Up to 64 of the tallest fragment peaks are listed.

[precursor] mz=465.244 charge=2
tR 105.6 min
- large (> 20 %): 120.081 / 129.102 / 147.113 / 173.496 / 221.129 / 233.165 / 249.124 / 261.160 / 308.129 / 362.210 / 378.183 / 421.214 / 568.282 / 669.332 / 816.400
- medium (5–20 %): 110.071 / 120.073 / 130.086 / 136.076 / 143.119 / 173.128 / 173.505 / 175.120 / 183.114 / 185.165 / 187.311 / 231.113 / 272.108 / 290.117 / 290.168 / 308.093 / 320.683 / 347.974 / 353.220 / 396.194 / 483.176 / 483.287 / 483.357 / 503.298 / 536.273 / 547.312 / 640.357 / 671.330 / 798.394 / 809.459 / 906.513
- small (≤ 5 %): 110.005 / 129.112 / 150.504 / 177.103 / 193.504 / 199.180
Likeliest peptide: IFTFIC(+58.01)K (confident, 99%)
Monoisotopic mass: 928.4728 Da
Intensity explained: 70%
Backbone bonds with an ion: 6 of 6
Organism: Homo sapiens
Observed mass: 928.473 Da
Order not shown by the fragments: none
Ion assignments:
| m/z | ion |
|---|---|
| 308.129 | y_2 |
| 120.081 | F immonium |
| 233.165 | a_2 |
| 669.332 | y_5 |
| 249.124 | int. FT |
| 816.400 | y_6 |
| 421.214 | y_3 |
| 378.183 | int. FTF-H2O |
| 221.129 | int. FT-CO |
| 147.113 | y_1 |
| 362.210 | b_3 |
| 261.160 | b_2 |
| 129.102 | y_1-H2O |
| 568.282 | y_4 |
| 290.117 | y_2-H2O |
| 798.394 | y_6-H2O |
| 231.113 | int. FT-H2O |
| 396.194 | int. FTF |
| 130.086 | y_1-NH3 |

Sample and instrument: The sample derives from Homo sapiens. Sample conditions: material: immortalized podocytes, streptavidin pulldown; treatment: BioID bait Rac1; genotype: wild type. The digest was prepared with trypsin. Recorded on Orbitrap Fusion.